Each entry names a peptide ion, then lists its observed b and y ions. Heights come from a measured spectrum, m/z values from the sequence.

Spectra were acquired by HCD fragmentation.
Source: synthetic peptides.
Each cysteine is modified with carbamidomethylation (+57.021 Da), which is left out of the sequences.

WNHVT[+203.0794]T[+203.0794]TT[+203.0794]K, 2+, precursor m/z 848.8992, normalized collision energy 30
147.113 8 y1+
301.130 25 b2+
438.188 100 b3+
537.257 68 b4+

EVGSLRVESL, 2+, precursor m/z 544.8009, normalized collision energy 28
132.102 19 y1+
219.134 38 y2+
229.118 16 b2+
321.682 1 b6++
348.177 1 y3+
430.745 2 y8++
447.245 1 y4+
480.280 2 y9++
603.346 15 y5+
642.357 10 b6+
716.430 18 y6+
741.425 3 b7+
803.462 10 y7+
860.484 100 y8+
870.468 11 b8+
957.500 4 b9+
959.552 2 y9+

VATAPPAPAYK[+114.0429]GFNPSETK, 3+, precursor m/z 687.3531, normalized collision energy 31
147.113 1 y1+
171.113 11 b2+
248.160 5 y2+
272.160 8 b3+
343.198 2 b4+
377.203 1 y3+
561.288 12 y5+
642.815 2 y10++
675.331 4 y6+
726.859 13 y12++
762.378 3 y13++
810.904 10 y14++
822.399 3 y7+
859.431 100 y15++
879.421 12 y8+
894.949 3 y16++
945.473 1 y17++
1121.559 2 y9+
1284.622 1 y10+
1452.712 4 y12+
1620.802 2 y14+

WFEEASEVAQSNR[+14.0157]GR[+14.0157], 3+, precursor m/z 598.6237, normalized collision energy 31
189.135 1 y1+
334.155 5 b2+
408.725 3 y7++
458.260 7 y8++
463.198 2 b3+
522.781 6 y9++
566.297 25 y10++
601.815 33 y11++
666.337 38 y12++
730.858 100 y13++
804.392 54 y14++

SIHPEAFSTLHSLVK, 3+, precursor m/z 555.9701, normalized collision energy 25
147.113 14 y1+
201.123 6 b2+
292.182 6 y5++
338.182 41 b3+
348.724 3 y6++
359.265 1 y3+
399.248 5 y7++
442.764 5 y8++
446.297 7 y4+
551.816 2 y10++
583.356 19 y5+
610.807 3 b11++
616.338 2 y11++
635.315 8 b6+
654.323 6 b12++
664.864 100 y12++
696.440 7 y6+
710.865 7 b13++
733.394 29 y13++
760.399 16 b14++
782.383 7 b7+
797.488 7 y7+
884.520 10 y8+
970.463 5 b9+
1083.547 3 b10+
1102.625 3 y10+

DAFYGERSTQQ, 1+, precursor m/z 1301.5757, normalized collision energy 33
147.076 1 y1+
187.071 4 b2+
275.135 4 y2+
334.140 21 b3+
376.183 2 y3+
463.215 2 y4+
497.203 8 b4+
554.225 4 b5+
619.316 28 y5+
683.267 6 b6+
748.358 3 y6+
805.380 7 y7+
839.368 18 b7+
926.400 6 b8+
968.443 4 y8+
1027.448 5 b9+
1115.512 4 y9+
1155.506 15 b10+
1186.549 100 y10+

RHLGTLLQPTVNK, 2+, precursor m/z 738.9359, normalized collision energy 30
147.113 7 y1+
261.156 38 y2+
294.167 4 b2+
360.224 14 y3+
396.248 4 b7++
407.251 3 b3+
460.277 28 b8++
461.272 4 y4+
558.325 51 y5+
559.327 19 b10++
565.320 3 b5+
608.862 5 b11++
665.883 7 b12++
678.405 10 b6+
791.489 22 b7+
919.547 100 b8+
1070.620 3 y10+
1216.716 21 b11+
1320.763 4 y12+
1330.759 5 b12+

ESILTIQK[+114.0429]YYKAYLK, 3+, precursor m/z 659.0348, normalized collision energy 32
147.113 32 y1+
217.082 26 b2+
260.197 28 y2+
330.166 13 b3+
393.231 1 y6++
423.260 14 y3+
443.250 2 b4+
474.763 1 y7++
494.297 20 y4+
595.832 14 y8++
622.392 15 y5+
659.861 38 y9++
716.403 54 y10++
741.404 2 b11++
766.927 100 y11++
785.456 18 y6+
823.469 57 y12++
880.011 8 y13++
923.527 3 y14++
948.519 25 y7+
1190.657 17 y8+
1318.715 11 y9+
1431.799 2 y10+

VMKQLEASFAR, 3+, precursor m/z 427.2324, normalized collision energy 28
175.119 15 y1+
231.116 9 b2+
240.632 3 y4++
246.156 21 y2+
359.211 2 b3+
393.224 33 y3+
480.257 75 y4+
487.270 13 b4+
525.291 63 y9++
551.294 100 y5+
590.811 41 y10++
600.354 10 b5+
680.336 31 y6+
729.396 4 b6+
793.420 40 y7+
921.479 45 y8+

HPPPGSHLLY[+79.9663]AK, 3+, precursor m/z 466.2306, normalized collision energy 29
147.113 7 y1+
218.150 6 y2+
235.119 37 b2+
287.143 5 b6++
355.672 15 b7++
412.214 5 b8++
412.707 8 y6++
456.223 1 y7++
461.180 18 y3+
468.756 3 b9++
484.734 3 y8++
486.246 2 b5+
533.260 41 y9++
573.278 16 b6+
574.264 39 y4+
581.786 100 y10++
590.271 1 b10++
625.790 1 b11++
630.313 47 y11++
687.348 24 y5+
710.337 4 b7+
824.407 3 y6+
911.439 1 y7+
968.460 3 y8+
1065.513 16 y9+
1162.566 1 y10+